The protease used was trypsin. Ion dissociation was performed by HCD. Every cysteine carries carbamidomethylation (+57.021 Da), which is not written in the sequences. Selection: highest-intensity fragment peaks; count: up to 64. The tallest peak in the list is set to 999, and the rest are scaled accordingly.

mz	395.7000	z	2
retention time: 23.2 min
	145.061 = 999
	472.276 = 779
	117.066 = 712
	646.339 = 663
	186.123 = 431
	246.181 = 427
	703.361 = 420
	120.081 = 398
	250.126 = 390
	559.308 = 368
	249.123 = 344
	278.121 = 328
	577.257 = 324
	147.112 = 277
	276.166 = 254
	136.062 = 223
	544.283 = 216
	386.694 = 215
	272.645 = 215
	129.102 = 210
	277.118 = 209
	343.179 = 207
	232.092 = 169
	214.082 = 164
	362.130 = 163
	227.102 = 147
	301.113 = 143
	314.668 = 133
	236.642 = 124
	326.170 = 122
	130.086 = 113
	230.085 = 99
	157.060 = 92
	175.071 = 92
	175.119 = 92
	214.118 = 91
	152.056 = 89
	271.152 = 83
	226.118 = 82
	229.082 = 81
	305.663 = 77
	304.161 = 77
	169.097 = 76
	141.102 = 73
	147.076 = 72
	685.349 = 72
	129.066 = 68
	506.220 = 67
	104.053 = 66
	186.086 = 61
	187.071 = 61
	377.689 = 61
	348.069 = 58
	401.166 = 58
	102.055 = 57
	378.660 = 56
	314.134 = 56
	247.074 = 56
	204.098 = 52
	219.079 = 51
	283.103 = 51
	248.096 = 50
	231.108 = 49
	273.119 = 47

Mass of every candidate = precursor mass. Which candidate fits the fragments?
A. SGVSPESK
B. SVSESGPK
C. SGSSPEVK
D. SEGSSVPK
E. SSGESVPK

SGSSPEVK, labeled C. Matching the b and y ions to the spectrum gives 4 for A, 2 for B, 9 for C, 2 for D and 5 for E.

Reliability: 99%
Assigned peaks: imm(E) (102.055), a(2) (117.066), y(1)-H2O (129.102), y(1)-NH3 (130.086), b(2) (145.061), internal SS-CO (147.076), y(1) (147.112), internal SS-H2O (157.060), internal SS (175.071), a(3) (204.098), b(3)-H2O (214.082), internal PE (227.102), b(3) (232.092), y(4)²⁺ (236.642), y(2) (246.181), y(5)-H2O²⁺ (271.152), b(4)-H2O (301.113), internal SPE (314.134), y(6)-H2O²⁺ (314.668), internal PEV (326.170), y(7)-H2O²⁺ (343.179), parent-H2O²⁺ (386.694), internal SSPE (401.166), y(4) (472.276), y(5) (559.308), y(6) (646.339), y(7)-H2O (685.349), y(7) (703.361)